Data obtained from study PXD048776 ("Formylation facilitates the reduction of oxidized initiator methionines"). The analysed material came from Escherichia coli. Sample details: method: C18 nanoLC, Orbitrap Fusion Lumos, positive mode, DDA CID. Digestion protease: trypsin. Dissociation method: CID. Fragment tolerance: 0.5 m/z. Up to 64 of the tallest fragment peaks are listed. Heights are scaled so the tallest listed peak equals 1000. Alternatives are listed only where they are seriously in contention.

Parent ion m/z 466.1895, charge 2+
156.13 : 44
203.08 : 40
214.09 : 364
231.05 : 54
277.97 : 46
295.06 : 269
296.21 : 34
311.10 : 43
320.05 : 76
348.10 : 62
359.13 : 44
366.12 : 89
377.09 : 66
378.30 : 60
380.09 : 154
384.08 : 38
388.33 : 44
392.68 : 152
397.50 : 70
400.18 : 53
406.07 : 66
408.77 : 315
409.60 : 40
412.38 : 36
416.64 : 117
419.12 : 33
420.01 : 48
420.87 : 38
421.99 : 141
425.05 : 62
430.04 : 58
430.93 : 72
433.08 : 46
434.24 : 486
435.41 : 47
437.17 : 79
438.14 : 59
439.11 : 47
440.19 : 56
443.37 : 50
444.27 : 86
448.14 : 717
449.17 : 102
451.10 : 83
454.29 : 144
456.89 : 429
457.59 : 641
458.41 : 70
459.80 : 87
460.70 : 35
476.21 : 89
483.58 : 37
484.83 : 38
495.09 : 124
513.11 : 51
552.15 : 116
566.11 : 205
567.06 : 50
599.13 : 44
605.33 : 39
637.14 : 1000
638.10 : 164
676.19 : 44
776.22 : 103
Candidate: FM(+15.99)AADSHH (near certain, 99%)
Modifications: oxidation on M2 | Monoisotopic mass: 930.3654 Da | Explained intensity: 40% | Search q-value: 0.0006 | Organism: Escherichia coli | Neutral mass: 930.364 Da | Termini: one end was not made by the enzyme
Peak labels:
* 156.13 = y1
* 295.06 = b2
* 348.10 = b3-H2O
* 366.12 = b3
* 380.09 = y3
* 392.68 = y7^2
* 419.12 = b4-H2O
* 437.17 = b4
* 457.59 = precursor-H2O^2
* 495.09 = y4
* 552.15 = b5
* 566.11 = y5
* 567.06 = y5 iso1
* 637.14 = y6
* 638.10 = y6 iso1
* 776.22 = b7